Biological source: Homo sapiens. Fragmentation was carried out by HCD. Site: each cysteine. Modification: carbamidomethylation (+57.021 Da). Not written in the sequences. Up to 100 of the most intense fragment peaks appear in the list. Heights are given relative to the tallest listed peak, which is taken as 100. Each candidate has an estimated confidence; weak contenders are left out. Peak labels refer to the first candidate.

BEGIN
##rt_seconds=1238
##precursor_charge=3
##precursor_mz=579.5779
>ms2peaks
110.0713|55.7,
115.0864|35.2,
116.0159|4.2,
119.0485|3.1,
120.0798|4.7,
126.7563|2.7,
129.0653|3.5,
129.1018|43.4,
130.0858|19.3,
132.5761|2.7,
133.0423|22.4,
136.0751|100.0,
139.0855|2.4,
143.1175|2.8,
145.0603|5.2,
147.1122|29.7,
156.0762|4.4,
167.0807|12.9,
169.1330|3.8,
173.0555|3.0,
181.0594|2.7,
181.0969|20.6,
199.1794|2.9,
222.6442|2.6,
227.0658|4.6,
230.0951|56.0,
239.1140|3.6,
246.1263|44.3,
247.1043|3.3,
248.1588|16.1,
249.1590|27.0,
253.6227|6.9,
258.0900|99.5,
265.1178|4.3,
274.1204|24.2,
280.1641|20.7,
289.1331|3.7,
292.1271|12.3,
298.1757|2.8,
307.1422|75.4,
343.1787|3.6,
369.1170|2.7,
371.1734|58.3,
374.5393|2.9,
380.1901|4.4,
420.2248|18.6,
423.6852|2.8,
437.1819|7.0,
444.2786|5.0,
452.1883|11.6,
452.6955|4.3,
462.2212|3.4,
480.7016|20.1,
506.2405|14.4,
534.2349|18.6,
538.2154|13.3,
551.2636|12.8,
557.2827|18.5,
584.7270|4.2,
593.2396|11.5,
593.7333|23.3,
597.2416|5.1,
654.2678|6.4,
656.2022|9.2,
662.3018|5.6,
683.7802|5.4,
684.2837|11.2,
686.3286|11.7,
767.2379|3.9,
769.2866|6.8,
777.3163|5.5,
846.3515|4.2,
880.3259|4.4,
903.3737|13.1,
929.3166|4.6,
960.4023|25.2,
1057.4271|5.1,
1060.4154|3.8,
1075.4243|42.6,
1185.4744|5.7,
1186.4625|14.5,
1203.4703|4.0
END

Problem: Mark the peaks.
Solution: imm Y (136.0751), b2 (258.0900), y2 (307.1422), b3 (371.1734), a2 (230.0951), imm H (110.0713), internal CL-CO (246.1263), y1-H2O (129.1018), y9 (1075.4243), y1 (147.1122), y8 (960.4023), internal CL (274.1204), y10-NH3++ (593.7333), imm C(cam) (133.0423), y8++ (480.7016), y1-NH3 (130.0858), b4 (534.2349), y3 (420.2248), y4 (557.2827), y10-NH3 (1186.4625), a4 (506.2405), y9++ (538.2154), y7 (903.3737), internal YQ (292.1271), y5 (686.3286), y7++ (452.1883), y10-H2O++ (593.2396), internal CLY (437.1819), y10-H2O (1185.4744), b5 (662.3018), b6 (777.3163), y11++ (683.7802), internal N[+0.9840]G-CO (145.0603), y9-H2O (1057.4271), internal EHI (380.1901), y6 (846.3515), y10 (1203.4703), y2-H2O (289.1331), a3 (343.1787), internal N[+0.9840]G (173.0555), y6++ (423.6852)

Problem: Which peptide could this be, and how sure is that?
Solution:
1) PCLYQN[+0.9840]GGCEHICK (99%)